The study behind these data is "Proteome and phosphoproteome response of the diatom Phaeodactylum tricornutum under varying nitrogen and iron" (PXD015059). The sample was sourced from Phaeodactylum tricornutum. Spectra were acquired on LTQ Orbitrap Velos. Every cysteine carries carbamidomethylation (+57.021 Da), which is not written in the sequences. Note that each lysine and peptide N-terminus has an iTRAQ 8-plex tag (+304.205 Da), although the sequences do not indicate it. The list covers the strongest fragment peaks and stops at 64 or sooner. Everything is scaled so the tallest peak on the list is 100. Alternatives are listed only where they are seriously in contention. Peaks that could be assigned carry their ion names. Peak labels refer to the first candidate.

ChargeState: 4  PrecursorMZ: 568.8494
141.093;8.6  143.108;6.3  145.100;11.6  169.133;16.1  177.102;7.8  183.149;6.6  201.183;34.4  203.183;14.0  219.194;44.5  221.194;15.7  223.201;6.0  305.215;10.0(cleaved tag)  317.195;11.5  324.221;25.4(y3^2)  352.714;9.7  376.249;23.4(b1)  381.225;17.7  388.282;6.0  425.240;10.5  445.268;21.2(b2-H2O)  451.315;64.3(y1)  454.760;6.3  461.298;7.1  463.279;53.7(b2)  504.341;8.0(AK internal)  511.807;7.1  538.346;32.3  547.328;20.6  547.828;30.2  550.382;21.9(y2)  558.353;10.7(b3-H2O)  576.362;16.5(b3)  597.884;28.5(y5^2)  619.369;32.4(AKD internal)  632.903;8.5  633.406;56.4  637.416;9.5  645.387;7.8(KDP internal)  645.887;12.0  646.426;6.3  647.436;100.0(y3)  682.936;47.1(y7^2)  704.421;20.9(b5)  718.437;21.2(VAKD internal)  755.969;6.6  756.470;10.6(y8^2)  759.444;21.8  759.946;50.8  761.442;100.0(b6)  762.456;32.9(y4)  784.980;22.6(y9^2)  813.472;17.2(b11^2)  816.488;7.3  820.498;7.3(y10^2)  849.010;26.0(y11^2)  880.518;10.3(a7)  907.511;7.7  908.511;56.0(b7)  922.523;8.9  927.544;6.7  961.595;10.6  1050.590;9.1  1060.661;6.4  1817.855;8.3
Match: ASIGAGFVAKDPVK
Estimated probability: 0.99
Competing matches: n/a
Modifications: only the fixed ones
Share of listed intensity explained: 58%
Neutral mass: 2271.368 Da
Order not fixed by the main ion series: V8-A9